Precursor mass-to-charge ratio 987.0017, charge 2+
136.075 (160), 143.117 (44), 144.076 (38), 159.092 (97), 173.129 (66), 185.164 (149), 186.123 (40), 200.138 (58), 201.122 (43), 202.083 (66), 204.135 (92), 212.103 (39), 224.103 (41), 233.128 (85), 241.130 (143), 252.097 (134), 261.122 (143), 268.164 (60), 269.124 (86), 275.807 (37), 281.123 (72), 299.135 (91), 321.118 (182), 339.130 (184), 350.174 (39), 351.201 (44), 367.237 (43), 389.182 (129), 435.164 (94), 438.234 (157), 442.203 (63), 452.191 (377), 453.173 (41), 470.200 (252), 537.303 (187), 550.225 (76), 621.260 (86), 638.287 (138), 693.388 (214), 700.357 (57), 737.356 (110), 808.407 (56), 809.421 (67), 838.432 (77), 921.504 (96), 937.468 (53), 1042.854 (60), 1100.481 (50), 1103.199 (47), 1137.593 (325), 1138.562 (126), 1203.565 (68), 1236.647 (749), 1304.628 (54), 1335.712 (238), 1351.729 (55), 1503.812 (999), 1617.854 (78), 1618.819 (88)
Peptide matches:
- [Carbamidomethyl]-NPSNPAVVSEIDGVVSFGK, 0.55
Neutral mass: 1971.989 Da
Assigned peaks: {"204.135": "y2", "351.201": "y3", "438.234": "y4", "537.303": "y5", "693.388": "y7", "921.504": "y9", "1137.593": "y11", "1236.647": "y12", "1335.712": "y13", "1503.812": "y15", "1617.854": "y16", "809.421": "y16^2+", "269.124": "b2", "470.200": "b4", "638.287": "b6", "737.356": "b7", "186.123": "y2-H2O", "252.097": "b2-NH3", "339.130": "b3-NH3", "452.191": "b4-H2O", "453.173": "b4-NH3", "550.225": "b5-NH3", "621.260": "b6-NH3", "144.076": "a1", "241.130": "a2", "442.203": "a4", "202.083": "int(SN)", "212.103": "int(NP)", "268.164": "int(PAV)", "281.123": "int(PSN-H2O)", "299.135": "int(PSN)"}

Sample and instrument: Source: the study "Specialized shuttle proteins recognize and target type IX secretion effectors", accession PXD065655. Organism(s): Flavobacterium johnsoniae. Experimental condition: strain: CJ1827 (streptomycin-resistant derivative of ATCC 17061); material: cell lysate; medium: Casitone Yeast Extract (CYE); extract: anti-GFP co-immunoprecipitation after DSSO cross-linking. The protease here was trypsin. Mass spectrometer: Q Exactive Plus. The software merged each recognised isotope cluster into one peak at charge 1.